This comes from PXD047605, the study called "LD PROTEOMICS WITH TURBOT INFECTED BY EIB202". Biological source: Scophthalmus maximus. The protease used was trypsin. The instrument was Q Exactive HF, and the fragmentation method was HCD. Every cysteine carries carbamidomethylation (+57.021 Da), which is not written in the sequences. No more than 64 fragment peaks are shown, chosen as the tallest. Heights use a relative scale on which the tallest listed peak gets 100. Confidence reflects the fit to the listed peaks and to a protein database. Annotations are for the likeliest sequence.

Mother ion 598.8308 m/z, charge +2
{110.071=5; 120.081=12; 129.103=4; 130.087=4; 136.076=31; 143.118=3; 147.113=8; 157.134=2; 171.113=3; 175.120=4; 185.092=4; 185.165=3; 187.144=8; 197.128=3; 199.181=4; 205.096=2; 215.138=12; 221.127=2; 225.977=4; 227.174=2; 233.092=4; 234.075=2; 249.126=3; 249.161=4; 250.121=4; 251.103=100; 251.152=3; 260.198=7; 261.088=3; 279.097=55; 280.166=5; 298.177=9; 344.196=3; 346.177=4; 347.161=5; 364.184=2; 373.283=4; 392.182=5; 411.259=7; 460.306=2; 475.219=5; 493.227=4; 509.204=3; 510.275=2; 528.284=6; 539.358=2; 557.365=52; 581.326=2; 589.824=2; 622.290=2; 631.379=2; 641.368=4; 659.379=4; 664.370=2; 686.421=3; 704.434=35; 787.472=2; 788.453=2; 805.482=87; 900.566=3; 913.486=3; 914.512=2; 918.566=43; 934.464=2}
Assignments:
- y1 +K, 147.113
- y2 +L, 260.198
- y3 +I, 373.283
- y5 +PS, 557.365
- y6 +F, 704.434
- y7 +T, 805.482
- y8 +I, 918.566
- b2 +N(deam)Y, 279.097
- b3 +I, 392.182
- b4 +T, 493.227
- y1-H2O, 129.103
- y1-NH3, 130.087
- y5-H2O, 539.358
- y6-H2O, 686.421
- y7-H2O, 787.472
- y7-NH3, 788.453
- b2-H2O, 261.088
- b4-H2O, 475.219
- b5-H2O, 622.290
- a2, 251.103
- a3, 364.184
- parent-H2O++, 589.824
- int PS, 185.092
- int IT-CO, 187.144
- int IT-H2O, 197.128
- int IL-CO, 199.181
- int IT, 215.138
- int IL, 227.174
- int PSI-H2O, 280.166
- int PSI, 298.177
- int TFP, 346.177
- int PSIL, 411.259
- immonium F, 120.081
- immonium Y, 136.076
Ranking:
1. N(deam)YITFPSILK, 98%
Modifications: deamidation on N1; Elemental formula: C58H89N11O16; Share of listed intensity explained: 86%; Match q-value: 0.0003; Measured neutral mass: 1195.647 Da; Order not shown by the fragments: N1-Y2, P6-S7